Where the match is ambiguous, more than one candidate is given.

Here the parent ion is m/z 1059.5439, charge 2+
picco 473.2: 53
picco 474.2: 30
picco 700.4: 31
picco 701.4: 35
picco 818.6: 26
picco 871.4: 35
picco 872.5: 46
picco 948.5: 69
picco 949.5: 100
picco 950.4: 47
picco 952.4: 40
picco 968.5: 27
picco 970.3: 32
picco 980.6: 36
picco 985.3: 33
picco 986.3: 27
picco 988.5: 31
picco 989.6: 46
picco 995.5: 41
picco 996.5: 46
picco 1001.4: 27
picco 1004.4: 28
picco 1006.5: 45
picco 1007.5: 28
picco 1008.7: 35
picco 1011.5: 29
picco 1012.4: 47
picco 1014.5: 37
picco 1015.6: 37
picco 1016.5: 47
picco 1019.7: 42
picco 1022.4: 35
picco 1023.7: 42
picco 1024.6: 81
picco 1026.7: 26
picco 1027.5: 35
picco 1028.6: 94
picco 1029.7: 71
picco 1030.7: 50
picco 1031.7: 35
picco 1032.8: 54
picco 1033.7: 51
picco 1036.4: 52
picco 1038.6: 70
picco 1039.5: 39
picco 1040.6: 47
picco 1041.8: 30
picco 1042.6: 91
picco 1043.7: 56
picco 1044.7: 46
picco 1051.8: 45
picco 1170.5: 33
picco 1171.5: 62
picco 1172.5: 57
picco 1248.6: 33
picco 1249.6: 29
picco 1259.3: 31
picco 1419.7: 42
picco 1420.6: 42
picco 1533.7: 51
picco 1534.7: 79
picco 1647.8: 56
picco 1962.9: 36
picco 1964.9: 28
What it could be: {"(+229.16)-NEINGNWISASTINEAR": "90%"}
Modifications: a TMT 6/10/11-plex tag on the N-terminus | Chemical formula: C87[13C]4H145N26[15N]O31 | Theoretical neutral mass: 2117.0704 Da | From protein: Programmed cell death protein 4 (Pdcd4, Q61823) | Residues whose order the peaks leave open: N1-E2, I3-N4, G5-N6, W7-I8, S9-R17
Identified fragments: y9 (948.5); b2 (473.2); b7-17 (1040.6); b6 (871.4); b8 (1170.5); b4 (700.4); b7-17 iso1 (1041.8)

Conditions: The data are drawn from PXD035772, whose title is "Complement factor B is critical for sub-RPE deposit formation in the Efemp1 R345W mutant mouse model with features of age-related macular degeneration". Taxon: Mus musculus. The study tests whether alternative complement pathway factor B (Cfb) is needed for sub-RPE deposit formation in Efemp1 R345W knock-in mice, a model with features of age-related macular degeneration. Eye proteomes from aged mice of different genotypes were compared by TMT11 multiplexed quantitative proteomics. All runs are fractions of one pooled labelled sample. Protein cleavage by trypsin. Run on Orbitrap Fusion Lumos, fragmented with CID. Fragment tolerance: 0.5 m/z.